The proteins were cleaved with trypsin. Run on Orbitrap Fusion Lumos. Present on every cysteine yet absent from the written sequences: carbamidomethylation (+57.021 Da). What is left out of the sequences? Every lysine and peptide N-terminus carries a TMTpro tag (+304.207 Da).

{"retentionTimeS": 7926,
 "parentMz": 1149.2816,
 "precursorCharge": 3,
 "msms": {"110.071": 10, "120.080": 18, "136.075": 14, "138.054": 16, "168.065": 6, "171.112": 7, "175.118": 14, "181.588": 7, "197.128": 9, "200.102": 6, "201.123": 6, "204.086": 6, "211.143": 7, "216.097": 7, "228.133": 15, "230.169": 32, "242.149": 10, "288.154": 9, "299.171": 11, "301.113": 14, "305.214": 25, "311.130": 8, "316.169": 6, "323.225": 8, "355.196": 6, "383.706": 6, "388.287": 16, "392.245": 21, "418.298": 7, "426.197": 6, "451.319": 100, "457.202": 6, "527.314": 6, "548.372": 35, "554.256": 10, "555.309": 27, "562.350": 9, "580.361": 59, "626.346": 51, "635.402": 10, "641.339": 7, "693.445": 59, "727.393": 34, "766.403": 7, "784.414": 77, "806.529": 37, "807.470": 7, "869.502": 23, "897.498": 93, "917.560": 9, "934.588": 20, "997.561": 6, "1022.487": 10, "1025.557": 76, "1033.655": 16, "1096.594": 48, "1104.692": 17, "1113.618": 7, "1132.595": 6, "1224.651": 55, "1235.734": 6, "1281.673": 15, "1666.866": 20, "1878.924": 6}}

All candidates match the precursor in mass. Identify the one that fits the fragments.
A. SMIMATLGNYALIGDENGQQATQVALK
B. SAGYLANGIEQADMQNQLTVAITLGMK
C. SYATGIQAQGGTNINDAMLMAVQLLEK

Which one? C, SYATGIQAQGGTNINDAMLMAVQLLEK.

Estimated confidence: confident
Fragment annotation: 136.075 imm Y, 171.112 int. GI, 200.102 int. QA, 216.097 int. TN, 228.133 int. NI, 242.149 int. IQ, 299.171 int. GIQ, 301.113 int. NDA, 305.214 cleaved tag, 316.169 int. AML, 392.245 b1, 451.319 y1, 457.202 int. NIND, 527.314 a2, 555.309 b2, 562.350 y2-H2O, 580.361 y2, 626.346 b3, 693.445 y3, 727.393 b4, 766.403 b5-H2O, 784.414 b5, 806.529 y4, 869.502 a6, 897.498 b6, 917.560 y5-NH3, 934.588 y5, 997.561 a7, 1025.557 b7, 1033.655 y6, 1096.594 b8, 1104.692 y7, 1224.651 b9, 1235.734 y8, 1281.673 b10, 1666.866 b14, 1878.924 b16-NH3